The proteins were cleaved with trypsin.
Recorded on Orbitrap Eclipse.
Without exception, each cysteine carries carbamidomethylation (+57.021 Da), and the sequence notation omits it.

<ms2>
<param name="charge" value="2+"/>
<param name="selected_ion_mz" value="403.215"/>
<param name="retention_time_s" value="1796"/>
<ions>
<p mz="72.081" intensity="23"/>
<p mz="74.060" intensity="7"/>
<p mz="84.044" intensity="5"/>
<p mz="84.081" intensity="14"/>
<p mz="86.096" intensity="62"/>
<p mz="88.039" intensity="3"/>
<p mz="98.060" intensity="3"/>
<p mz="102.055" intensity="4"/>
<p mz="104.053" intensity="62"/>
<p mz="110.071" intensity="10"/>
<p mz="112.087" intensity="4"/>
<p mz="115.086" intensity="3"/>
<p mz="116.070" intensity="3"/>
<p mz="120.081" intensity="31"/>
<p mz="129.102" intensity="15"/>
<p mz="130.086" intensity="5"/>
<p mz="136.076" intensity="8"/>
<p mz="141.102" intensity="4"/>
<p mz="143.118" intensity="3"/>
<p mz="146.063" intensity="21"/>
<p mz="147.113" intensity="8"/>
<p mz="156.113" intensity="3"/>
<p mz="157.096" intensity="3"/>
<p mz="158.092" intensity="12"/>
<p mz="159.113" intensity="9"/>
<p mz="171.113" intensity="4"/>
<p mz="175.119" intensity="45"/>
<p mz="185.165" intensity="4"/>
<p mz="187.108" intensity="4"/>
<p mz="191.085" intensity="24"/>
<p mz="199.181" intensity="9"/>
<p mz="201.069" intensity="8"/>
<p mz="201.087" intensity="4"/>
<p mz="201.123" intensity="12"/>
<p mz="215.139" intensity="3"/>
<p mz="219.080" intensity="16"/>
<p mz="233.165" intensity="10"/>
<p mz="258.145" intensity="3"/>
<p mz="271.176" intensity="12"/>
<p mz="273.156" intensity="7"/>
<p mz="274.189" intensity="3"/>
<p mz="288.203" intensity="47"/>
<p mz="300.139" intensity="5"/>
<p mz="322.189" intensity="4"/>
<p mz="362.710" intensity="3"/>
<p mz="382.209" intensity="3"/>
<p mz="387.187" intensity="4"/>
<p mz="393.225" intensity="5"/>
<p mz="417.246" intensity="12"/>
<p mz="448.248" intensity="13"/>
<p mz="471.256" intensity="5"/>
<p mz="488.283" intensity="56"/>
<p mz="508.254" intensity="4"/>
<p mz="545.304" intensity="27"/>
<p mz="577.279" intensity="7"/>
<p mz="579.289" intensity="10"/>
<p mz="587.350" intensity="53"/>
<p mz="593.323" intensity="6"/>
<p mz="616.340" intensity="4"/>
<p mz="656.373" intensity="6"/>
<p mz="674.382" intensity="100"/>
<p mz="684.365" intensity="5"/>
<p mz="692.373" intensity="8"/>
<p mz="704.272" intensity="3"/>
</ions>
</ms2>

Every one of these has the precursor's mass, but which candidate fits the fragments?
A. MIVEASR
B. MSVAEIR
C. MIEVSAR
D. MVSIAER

B; MSVAEIR. Matched ions (b and y): 2 for A, 7 for B, 2 for C and 3 for D.

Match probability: 0.99
Matched peaks:
m/z 72.081: imm(V)
m/z 84.044: imm(E-H2O)
m/z 86.096: imm(L/I)
m/z 102.055: imm(E)
m/z 104.053: imm(M)
m/z 112.087: imm(R-NH3)
m/z 143.118: int VA-CO
m/z 158.092: y1-NH3
m/z 159.113: int SV-CO
m/z 171.113: int VA
m/z 175.119: y1
m/z 187.108: int SV
m/z 191.085: a2
m/z 201.069: b2-H2O
m/z 201.087: int AE
m/z 219.080: b2
m/z 258.145: int SVA
m/z 271.176: y2-NH3
m/z 288.203: y2
m/z 300.139: b3-H2O
m/z 387.187: int SVAE
m/z 417.246: y3
m/z 471.256: y4-NH3
m/z 488.283: y4
m/z 587.350: y5
m/z 656.373: y6-H2O
m/z 674.382: y6